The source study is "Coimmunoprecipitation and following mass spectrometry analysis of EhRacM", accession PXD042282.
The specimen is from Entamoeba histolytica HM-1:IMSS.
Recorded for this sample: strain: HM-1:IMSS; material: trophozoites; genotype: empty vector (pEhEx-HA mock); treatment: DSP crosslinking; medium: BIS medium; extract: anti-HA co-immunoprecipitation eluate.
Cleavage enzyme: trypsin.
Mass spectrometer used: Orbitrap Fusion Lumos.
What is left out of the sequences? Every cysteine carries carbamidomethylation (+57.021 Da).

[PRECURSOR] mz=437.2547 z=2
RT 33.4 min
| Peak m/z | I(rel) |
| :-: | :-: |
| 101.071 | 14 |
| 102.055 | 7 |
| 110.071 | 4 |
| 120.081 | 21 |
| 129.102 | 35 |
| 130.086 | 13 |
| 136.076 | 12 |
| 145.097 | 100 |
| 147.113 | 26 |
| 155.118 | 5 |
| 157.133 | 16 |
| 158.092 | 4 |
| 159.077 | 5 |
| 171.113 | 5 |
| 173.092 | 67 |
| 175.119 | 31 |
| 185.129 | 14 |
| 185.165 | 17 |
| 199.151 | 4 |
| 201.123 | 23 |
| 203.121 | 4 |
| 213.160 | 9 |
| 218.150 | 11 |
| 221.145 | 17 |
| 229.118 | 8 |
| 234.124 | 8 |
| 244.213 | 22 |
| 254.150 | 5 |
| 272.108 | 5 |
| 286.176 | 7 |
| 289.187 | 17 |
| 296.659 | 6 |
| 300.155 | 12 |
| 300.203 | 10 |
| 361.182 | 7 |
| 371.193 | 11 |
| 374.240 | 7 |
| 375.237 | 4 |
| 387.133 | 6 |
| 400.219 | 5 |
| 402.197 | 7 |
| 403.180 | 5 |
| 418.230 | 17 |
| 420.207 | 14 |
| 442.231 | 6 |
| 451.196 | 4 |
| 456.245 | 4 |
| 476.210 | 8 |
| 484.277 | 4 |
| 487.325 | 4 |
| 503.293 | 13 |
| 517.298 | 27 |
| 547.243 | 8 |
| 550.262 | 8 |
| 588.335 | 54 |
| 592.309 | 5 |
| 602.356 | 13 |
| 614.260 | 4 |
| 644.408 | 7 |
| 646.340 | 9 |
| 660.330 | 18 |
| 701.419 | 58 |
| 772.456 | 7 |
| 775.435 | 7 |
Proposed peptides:
1) TALAVEAAK, probability 0.99
Formula: C38H68N10O13
Monoisotopic mass: 872.4967 Da
Precursor error: -2.2 ppm
Backbone bonds with an ion: 8 of 8
From protein: Vesicle-fusing ATPase (EHI_004640, C4LYS4)
Protein positions: 534-542
Measured neutral mass: 872.495 Da
Order not shown by the fragments: none
Explained peaks: imm(E) at 102.055, y1-H2O at 129.102, y1-NH3 at 130.086, a2 at 145.097, y1 at 147.113, internal AL-CO at 157.133, internal AV at 171.113, b2 at 173.092, internal AL at 185.129, y2-NH3 at 201.123, y2 at 218.150, internal VE at 229.118, b3 at 286.176, y3 at 289.187, internal AVE at 300.155, internal AVEA at 371.193, y4-H2O at 400.219, y4 at 418.230, y5 at 517.298, y6 at 588.335, y7 at 701.419, y8 at 772.456